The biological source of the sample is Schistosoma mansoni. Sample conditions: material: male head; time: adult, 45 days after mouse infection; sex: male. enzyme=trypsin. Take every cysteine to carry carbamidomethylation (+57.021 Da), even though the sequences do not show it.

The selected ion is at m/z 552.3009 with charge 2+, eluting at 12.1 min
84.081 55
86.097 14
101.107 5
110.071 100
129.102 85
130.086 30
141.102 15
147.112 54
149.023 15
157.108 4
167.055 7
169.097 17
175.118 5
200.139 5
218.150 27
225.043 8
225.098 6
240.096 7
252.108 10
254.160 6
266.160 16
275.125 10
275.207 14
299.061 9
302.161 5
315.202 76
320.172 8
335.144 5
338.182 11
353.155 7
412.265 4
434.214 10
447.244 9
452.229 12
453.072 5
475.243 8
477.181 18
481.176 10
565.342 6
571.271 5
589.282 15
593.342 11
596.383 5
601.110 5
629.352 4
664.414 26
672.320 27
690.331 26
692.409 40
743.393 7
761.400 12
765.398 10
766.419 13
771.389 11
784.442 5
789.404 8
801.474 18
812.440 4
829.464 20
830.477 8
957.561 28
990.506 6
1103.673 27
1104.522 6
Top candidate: LSHHNTVPAK, almost certain
PTMs: none | Molecular formula: C48H78N16O14 | Theoretical neutral mass: 1102.5883 Da | Intensity explained: 64% | Cleavages seen: 8 of 9 | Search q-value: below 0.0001 | Order not fixed by the main ion series: S2-H3
Matched peaks: 84.08 = immonium K-NH3, 86.10 = immonium L/I, 101.11 = immonium K, 110.07 = immonium H, 129.10 = y1-H2O, 130.09 = y1-NH3, 141.10 = internal PA-CO, 147.11 = y1, 169.10 = internal PA, 200.14 = y2-H2O, 218.15 = y2, 225.10 = internal SH, 252.11 = internal HN, 275.13 = internal HH, 315.20 = y3, 320.17 = b3-H2O, 335.14 = internal HNT-H2O, 338.18 = b3, 353.16 = internal HNT, 447.24 = a4, 475.24 = b4, 571.27 = b5-H2O, 589.28 = b5, 672.32 = b6-H2O, 690.33 = b6, 761.40 = a7, 766.42 = y7, 771.39 = b7-H2O, 789.40 = b7, 990.51 = y9